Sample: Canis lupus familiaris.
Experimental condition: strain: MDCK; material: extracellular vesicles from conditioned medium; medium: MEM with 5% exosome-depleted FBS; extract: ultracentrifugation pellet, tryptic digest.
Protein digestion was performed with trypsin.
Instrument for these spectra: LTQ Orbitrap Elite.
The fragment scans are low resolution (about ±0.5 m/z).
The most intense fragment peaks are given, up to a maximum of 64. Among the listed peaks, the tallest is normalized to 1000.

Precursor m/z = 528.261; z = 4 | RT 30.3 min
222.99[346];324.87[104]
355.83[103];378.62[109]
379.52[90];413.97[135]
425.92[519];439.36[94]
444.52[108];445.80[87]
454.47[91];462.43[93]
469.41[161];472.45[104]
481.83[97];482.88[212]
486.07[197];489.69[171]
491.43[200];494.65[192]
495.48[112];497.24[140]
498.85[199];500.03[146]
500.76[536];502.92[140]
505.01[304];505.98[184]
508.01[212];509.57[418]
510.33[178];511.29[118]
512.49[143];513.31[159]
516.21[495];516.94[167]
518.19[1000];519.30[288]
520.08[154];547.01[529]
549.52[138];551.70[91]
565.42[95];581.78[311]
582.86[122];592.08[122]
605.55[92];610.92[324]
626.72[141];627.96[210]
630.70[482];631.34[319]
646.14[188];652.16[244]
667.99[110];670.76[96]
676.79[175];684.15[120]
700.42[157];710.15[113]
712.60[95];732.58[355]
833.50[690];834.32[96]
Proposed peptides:
1. (cam)-GPRPGRGDLEQNESDNRR (possible, 50%)
2. GPRPGRGD(cam)LEQNESDNRR (unlikely, 10%)
Too few site-determining ions to place the modification firmly.
Neutral mass: 2109.015 Da
Ions assigned, taking the likeliest candidate:
mz,ion
630.70,y10^2
581.78,y15^3
425.92,b8^2
547.01,b10^2
610.92,b11^2
667.99,b12^2
732.58,b13^2
833.50,b15^2
445.80,y7^2 or b12^3